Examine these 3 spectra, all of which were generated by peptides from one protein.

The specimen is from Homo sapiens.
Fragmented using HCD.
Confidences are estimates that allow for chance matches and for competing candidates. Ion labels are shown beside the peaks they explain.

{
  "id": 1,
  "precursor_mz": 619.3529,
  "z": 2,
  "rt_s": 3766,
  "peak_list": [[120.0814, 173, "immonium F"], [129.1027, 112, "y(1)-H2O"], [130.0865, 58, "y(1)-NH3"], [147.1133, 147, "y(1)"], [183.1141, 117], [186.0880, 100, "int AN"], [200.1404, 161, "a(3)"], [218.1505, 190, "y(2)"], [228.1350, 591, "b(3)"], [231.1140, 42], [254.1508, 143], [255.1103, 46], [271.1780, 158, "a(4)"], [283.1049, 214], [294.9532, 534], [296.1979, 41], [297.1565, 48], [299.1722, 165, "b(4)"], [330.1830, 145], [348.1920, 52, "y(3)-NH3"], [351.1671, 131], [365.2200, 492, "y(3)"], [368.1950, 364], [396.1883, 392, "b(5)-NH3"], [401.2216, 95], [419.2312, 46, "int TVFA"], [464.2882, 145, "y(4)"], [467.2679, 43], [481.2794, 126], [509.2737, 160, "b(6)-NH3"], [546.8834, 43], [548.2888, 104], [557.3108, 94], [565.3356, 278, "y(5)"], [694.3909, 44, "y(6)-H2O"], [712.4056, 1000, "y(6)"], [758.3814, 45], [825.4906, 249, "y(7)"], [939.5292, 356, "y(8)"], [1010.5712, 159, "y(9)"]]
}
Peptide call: GGLANIFTVFAK
Match probability: 99%
Alternatives: nothing close

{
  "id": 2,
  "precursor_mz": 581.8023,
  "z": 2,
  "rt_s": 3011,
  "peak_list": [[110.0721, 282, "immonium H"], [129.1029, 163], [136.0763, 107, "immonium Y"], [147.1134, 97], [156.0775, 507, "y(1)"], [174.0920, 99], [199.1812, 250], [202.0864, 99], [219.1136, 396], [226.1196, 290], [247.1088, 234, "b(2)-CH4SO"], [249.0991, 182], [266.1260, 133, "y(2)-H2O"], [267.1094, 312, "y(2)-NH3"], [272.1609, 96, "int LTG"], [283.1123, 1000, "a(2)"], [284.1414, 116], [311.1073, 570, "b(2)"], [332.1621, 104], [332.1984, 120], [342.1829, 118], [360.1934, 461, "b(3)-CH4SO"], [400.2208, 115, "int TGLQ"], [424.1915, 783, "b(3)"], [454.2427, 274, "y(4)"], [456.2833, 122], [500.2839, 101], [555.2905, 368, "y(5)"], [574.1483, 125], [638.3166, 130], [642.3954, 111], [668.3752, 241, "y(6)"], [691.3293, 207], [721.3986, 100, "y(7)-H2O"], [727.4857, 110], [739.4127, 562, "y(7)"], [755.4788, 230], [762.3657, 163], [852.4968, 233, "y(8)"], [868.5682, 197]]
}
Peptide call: M[+15.9949]YIALTGLQH
Match probability: 99%
Alternatives: nothing close

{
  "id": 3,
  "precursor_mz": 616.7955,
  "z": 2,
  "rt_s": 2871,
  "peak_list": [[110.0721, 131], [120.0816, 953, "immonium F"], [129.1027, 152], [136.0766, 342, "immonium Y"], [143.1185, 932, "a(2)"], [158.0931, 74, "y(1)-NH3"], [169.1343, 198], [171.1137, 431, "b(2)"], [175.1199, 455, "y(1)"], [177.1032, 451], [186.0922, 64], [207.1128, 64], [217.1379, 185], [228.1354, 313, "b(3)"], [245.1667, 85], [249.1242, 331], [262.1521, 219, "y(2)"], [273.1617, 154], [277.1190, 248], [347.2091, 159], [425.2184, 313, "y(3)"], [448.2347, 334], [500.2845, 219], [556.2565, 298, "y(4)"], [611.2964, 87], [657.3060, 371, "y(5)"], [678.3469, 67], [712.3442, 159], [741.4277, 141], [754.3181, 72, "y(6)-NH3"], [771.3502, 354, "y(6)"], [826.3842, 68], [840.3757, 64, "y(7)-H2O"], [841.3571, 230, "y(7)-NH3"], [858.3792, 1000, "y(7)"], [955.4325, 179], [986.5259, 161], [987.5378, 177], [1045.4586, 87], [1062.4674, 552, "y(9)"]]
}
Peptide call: GLGFSNTMYSR
Match probability: 90%
Alternatives: nothing close

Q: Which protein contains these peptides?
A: Complex I assembly factor ACAD9, mitochondrial (ACAD9, Q9H845).

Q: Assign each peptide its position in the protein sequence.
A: GLGFSNTMYSR (117-127), GGLANIFTVFAK (217-228), MYIALTGLQH (434-443).

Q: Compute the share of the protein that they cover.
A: 5%, that is 33 of 621 residues.